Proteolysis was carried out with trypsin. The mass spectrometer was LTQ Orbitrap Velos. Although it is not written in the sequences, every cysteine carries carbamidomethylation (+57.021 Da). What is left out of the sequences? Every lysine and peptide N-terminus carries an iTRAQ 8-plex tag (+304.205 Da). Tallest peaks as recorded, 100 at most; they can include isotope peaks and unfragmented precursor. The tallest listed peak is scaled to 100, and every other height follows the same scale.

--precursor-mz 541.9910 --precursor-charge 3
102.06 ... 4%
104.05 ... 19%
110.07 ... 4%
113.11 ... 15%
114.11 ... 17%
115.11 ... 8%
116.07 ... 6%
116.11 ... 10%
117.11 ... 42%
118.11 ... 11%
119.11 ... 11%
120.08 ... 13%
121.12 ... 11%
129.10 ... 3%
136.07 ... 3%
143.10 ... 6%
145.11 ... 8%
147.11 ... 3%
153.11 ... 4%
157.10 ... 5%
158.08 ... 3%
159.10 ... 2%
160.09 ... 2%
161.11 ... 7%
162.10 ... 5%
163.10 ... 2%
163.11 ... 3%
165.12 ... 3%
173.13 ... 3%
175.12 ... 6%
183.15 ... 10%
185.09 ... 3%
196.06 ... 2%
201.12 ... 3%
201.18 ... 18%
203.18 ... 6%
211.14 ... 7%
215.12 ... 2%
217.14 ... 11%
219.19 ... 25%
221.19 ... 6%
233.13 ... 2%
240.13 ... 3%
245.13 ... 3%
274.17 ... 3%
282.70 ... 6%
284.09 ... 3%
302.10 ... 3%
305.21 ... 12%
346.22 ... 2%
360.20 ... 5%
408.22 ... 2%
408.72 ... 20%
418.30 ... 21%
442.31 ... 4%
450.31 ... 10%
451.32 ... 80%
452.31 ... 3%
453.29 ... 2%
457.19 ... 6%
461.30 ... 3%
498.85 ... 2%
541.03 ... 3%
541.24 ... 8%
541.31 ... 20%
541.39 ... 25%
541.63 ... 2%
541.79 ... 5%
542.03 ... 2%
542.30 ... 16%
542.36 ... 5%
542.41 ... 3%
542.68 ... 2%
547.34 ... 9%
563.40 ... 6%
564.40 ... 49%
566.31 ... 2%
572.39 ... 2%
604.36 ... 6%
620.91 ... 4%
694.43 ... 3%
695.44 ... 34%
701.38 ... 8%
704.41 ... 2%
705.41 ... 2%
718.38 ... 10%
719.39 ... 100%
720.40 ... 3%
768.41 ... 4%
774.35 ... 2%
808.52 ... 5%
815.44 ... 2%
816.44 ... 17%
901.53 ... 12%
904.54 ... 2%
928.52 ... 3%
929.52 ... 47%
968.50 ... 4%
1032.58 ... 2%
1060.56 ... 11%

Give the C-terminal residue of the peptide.
Residue: lysine (K).

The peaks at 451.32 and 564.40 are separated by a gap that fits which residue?
The gap is 113.08, which matches leucine or isoleucine (L/I), residue mass 113.08.

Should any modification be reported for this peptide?
No, there is none to report.

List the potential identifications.
LEGDPLMIK, 99%

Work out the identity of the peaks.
{"451.32": "y1", "564.40": "y2", "282.70": "y2++", "695.44": "y3", "808.52": "y4", "453.29": "y5++", "418.30": "b1", "547.34": "b2", "604.36": "b3", "719.39": "b4", "816.44": "b5", "929.52": "b6", "1060.56": "b7", "701.38": "b4-H2O", "901.53": "a6", "183.15": "internal PL-CO", "211.14": "internal PL", "217.14": "internal LM-CO", "245.13": "internal LM", "284.09": "internal EGD-H2O", "302.10": "internal EGD", "102.06": "imm. E", "104.05": "imm. M", "305.21": "intact tag", "113.11": "reporter ion", "114.11": "reporter ion", "115.11": "reporter ion", "116.11": "reporter ion", "117.11": "reporter ion", "118.11": "reporter ion", "119.11": "reporter ion", "121.12": "reporter ion"}